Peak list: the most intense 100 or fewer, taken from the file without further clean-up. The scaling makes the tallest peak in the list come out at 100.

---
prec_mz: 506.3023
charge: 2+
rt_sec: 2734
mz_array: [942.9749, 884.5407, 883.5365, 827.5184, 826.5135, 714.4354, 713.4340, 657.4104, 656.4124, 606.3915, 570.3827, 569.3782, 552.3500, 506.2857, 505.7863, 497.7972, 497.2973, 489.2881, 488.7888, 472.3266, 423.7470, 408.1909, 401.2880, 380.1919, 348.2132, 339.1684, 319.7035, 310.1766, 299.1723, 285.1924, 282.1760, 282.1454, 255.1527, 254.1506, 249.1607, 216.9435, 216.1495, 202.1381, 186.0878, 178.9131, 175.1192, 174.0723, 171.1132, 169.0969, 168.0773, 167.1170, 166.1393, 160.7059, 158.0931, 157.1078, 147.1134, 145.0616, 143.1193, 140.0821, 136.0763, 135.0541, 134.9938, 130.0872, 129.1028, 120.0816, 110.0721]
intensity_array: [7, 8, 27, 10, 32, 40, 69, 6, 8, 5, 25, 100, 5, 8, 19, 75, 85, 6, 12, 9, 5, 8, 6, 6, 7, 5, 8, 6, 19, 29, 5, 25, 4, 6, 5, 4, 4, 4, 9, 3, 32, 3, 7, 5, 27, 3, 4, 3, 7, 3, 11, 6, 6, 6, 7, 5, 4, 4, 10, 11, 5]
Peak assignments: 143.12 [internal GL-28], 145.06 [internal GS], 157.11 [y1-18], 158.09 [a2], 168.08 [b2-18], 169.10 [internal PA], 171.11 [internal GL], 175.12 [y1], 186.09 [b2], 282.15 [b3-17], 285.19 [y5(2+)], 299.17 [b3], 319.70 [y6-18(2+)], 339.17 [b4-17], 348.21 [y7-18(2+)], 401.29 [y3], 472.33 [y4], 497.30 [prec-18(2+)], 497.80 [prec-18(2+) 13C], 552.35 [y5-17], 569.38 [y5], 570.38 [y5 13C], 656.41 [y6], 657.41 [y6 13C], 713.43 [y7], 714.44 [y7 13C], 826.51 [y8], 827.52 [y8 13C], 883.54 [y9], 884.54 [y9 13C]
Rank 1: QGLGSPALIR (99%)
Elemental formula: C44H78N14O13
Observed mass: 1010.590 Da

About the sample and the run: The biological material was derived from Homo sapiens. Fragmentation mode: HCD.